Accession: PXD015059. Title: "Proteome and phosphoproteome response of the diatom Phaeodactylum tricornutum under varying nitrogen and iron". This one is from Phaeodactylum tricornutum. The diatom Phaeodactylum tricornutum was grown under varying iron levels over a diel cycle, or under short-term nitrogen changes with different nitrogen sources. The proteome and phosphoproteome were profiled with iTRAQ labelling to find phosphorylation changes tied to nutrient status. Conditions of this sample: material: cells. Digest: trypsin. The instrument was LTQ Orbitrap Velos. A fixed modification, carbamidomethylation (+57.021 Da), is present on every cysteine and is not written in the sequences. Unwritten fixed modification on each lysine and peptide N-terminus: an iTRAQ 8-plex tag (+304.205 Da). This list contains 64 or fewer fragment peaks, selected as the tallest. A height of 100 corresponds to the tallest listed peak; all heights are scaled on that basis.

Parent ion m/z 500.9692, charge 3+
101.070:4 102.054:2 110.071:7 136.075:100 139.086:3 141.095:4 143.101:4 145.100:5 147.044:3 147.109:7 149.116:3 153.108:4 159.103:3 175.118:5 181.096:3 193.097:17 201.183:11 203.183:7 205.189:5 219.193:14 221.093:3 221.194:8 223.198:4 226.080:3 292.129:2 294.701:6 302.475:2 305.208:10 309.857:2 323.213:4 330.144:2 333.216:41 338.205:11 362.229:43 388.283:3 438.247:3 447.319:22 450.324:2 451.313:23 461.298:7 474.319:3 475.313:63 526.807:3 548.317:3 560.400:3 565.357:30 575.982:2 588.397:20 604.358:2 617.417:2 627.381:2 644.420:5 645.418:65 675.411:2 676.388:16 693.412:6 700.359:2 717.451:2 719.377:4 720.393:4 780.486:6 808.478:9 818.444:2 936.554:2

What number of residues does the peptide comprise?
The peptide has 8 residues.

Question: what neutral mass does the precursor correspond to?
The value is 1499.886 Da, the product of (m/z − 1.00728) and 3.

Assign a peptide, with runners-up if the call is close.
1. GILGYQNK (secure, 99%)

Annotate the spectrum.
Y immonium = 136.075 | b4 = 645.418 | b2 = 475.313 | b1 = 362.229 | y2 = 565.357 | y1 = 451.313 | a2 = 447.319 | b3 = 588.397 | y3-NH3 = 676.388 | tag ion = 305.208 | b5 = 808.478 | a5 = 780.486 | y3 = 693.412 | Q immonium = 101.070 | a3 = 560.400

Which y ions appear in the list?
y1, y2 and y3.

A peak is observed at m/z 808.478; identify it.
The peak at m/z 808.478 is the ion b5, which here means the first 5 residues (GILGY), charge 1+.

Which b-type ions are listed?
b1, b2, b3, b4 and b5.